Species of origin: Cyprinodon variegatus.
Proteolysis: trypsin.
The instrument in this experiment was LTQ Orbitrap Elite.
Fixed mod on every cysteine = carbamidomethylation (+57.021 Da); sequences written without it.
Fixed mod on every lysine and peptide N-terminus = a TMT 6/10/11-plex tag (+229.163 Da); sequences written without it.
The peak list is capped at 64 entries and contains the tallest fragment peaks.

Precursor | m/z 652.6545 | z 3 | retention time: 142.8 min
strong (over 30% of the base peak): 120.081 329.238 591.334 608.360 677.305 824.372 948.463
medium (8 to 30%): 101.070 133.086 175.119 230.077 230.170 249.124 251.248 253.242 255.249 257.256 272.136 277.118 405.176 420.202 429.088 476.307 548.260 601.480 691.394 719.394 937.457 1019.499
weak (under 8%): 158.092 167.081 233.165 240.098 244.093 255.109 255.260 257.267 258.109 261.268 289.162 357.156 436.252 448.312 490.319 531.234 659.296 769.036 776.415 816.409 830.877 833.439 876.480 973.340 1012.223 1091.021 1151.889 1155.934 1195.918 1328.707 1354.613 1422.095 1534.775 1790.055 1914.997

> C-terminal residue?
The residue is arginine (R).

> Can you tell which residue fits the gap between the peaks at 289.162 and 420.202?
That is a gap of 131.040, so it matches methionine (M) (residue mass 131.040).

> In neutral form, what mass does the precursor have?
M = (m/z − 1.00728) × 3 = 1954.942 Da.

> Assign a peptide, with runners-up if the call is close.
VFDQGGDAIFEQMNR (confidence 99%)

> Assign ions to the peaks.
[(175.119, "y1"), (289.162, "y2"), (420.202, "y3"), (548.260, "y4"), (677.305, "y5"), (824.372, "y6"), (937.457, "y7"), (329.238, "b1"), (476.307, "b2"), (591.334, "b3"), (719.394, "b4"), (776.415, "b5"), (833.439, "b6"), (948.463, "b7"), (1019.499, "b8"), (158.092, "y1-NH3"), (272.136, "y2-NH3"), (531.234, "y4-NH3"), (659.296, "y5-H2O"), (816.409, "b6-NH3"), (448.312, "a2"), (691.394, "a4"), (230.077, "int. GGD"), (240.098, "int. EQ-H2O"), (244.093, "int. DQ"), (249.124, "int. FE-CO"), (258.109, "int. EQ"), (277.118, "int. FE"), (405.176, "int. FEQ"), (101.070, "Q immonium"), (120.081, "F immonium"), (230.170, "cleaved tag")]

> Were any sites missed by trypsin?
The peptide contains none.

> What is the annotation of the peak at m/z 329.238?
The ion observed at m/z 329.238 is b1. It represents the first residue (V), charge 1+.

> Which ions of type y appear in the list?
y1, y2, y3, y4, y5, y6 and y7.

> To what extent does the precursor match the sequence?
The computed m/z is 652.6543; the error is therefore +0.3 ppm.